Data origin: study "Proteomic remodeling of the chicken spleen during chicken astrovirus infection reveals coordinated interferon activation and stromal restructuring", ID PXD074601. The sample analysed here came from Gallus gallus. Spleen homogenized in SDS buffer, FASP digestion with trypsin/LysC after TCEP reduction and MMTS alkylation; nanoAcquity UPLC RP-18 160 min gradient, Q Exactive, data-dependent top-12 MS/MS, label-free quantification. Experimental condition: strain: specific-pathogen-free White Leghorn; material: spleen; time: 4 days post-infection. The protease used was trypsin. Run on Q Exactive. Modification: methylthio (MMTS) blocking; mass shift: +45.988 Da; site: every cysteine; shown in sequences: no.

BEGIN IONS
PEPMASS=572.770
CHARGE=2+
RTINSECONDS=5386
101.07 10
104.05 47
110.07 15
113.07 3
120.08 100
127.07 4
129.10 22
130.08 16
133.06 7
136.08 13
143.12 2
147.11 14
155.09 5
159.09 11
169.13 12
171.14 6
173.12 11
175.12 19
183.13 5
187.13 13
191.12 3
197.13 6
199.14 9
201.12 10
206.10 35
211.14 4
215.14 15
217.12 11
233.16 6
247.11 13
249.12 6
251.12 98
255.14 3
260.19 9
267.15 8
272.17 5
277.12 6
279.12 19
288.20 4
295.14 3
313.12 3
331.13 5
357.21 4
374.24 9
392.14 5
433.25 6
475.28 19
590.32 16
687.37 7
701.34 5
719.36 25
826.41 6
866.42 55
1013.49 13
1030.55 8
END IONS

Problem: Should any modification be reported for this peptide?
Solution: No, none.

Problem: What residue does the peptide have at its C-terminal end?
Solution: K (lysine).

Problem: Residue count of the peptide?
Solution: A total of 9 residues.

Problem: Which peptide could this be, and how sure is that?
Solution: MFFEDTNLK
Chance of being right: 99%

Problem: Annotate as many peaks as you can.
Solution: y(1) +K (147.11), y(2) +L (260.19), y(3) +N (374.24), y(5) +DT (590.32), y(6) +E (719.36), y(7) +F (866.42), y(8) +F (1013.49), b(2) +MF (279.12), y(1)-NH3 (130.08), y(3)-NH3 (357.21), a(2) (251.12), internal-FE-CO (249.12), internal-FF-CO (267.15), internal-FE (277.12), internal-FF (295.14), internal-FED (392.14), Imm-M (104.05), Imm-F (120.08)

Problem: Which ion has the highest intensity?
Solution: The ion at m/z 120.08 is Imm-F, corresponding to the immonium ion of phenylalanine.

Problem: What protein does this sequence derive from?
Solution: Tyrosine-protein phosphatase non-receptor type 1 (PTPN1, O13016), residues 133 to 141.

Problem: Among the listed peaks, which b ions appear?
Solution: b2.